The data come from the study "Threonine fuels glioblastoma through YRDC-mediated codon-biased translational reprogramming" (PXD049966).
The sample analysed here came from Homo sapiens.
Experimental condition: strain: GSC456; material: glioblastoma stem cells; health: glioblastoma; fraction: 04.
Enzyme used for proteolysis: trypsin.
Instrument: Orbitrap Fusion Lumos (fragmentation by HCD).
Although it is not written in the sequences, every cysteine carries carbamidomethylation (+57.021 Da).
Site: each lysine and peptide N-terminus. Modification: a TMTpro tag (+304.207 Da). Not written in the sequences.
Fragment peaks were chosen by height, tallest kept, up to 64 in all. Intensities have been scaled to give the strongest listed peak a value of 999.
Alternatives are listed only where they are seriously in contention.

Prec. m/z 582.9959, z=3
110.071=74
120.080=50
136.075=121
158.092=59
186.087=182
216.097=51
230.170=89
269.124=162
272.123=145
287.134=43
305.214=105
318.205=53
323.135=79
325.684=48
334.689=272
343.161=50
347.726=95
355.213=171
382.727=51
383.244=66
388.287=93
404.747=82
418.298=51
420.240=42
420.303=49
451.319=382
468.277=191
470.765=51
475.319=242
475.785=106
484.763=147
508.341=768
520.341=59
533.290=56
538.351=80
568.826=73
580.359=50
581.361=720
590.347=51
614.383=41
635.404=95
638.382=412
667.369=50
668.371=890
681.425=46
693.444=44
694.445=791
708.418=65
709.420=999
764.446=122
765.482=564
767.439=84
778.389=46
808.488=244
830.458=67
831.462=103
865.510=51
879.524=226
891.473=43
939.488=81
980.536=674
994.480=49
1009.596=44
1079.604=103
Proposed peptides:
1. GIYAVGDVCGK: 0.99
Molecular formula: C65[13C]14H129N15[15N]4O22S
Mass error: +1.6 ppm
Explained intensity: 51%
Neutral mass: 1745.966 Da
Order not fixed by the main ion series: G1-I2
Ions assigned:
- 709.420: b4
- 668.371: y3
- 508.341: y2
- 980.536: b7
- 638.382: b3
- 451.319: y1
- 334.689: y3++
- 808.488: b5
- 475.319: b2
- 272.123: internal VGD
- 136.075: imm. Y
- 305.214: intact tag
- 1079.604: b8
- 767.439: y4
- 939.488: y6
- 865.510: b6
- 343.161: internal AVGD
- 681.425: a4